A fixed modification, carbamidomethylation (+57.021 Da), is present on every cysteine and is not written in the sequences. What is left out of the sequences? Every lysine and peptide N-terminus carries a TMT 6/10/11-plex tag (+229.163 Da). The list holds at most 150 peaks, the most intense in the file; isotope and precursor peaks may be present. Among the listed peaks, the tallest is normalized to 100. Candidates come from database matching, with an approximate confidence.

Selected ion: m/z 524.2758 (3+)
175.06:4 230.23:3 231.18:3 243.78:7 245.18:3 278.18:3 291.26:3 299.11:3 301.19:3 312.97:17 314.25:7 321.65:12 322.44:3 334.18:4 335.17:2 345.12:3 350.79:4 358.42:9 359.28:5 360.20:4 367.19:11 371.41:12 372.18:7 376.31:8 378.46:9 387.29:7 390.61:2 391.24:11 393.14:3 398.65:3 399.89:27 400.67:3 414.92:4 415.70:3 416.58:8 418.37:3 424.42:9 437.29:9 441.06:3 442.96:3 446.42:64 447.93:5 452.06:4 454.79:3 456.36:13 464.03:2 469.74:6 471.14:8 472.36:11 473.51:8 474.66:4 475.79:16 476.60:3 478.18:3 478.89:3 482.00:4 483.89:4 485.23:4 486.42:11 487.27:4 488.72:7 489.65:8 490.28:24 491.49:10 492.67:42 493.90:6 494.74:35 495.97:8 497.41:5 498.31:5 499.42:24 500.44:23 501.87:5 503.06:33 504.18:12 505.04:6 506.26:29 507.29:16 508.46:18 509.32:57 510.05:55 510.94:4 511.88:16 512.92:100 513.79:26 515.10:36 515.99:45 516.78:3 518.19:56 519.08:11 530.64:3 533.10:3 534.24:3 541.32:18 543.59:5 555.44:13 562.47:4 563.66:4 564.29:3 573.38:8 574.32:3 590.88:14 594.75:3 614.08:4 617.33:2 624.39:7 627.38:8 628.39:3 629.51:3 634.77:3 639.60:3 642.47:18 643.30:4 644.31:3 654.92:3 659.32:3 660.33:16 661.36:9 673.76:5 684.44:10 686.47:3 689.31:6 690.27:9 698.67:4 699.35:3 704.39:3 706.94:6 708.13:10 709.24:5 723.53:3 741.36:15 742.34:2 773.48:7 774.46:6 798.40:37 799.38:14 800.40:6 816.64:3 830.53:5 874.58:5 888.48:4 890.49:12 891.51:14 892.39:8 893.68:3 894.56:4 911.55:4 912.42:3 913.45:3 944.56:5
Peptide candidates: {"AGQSSLGGGHVSER": 0.99}
PTMs: only the fixed ones
Monoisotopic mass: 1569.8062 Da
Matched intensity: 19%
Bonds covered: 12 of 13
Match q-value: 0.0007
Observed mass: 1569.806 Da
Order not fixed by the main ion series: S12-E13
Assigned peaks: 175.06 is y1, 391.24 is y3, 490.28 is y4, 684.44 is y6, 741.36 is y7, 371.41 is y7²⁺, 798.40 is y8, 399.89 is y8²⁺, 911.55 is y9, 456.36 is y9²⁺, 424.42 is y13³⁺, 301.19 is b1, 358.42 is b2, 486.42 is b3, 573.38 is b4, 660.33 is b5, 773.48 is b6, 830.53 is b7, 944.56 is b9, 541.32 is b10²⁺, 590.88 is b11²⁺, 487.27 is b3 13C, 574.32 is b4 13C, 661.36 is b5 13C, 742.34 is y7 13C, 799.38 is y8 13C, 912.42 is y9 13C

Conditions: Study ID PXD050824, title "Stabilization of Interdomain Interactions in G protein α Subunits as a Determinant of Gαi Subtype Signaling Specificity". The sample material stems from Homo sapiens. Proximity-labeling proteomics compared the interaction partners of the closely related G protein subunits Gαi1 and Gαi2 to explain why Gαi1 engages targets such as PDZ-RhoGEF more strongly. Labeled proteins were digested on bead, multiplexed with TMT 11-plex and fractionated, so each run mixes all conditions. Digested with trypsin. Instrument: Orbitrap Fusion, CID. Fragments were measured at unit resolution, so match them within 0.5 m/z.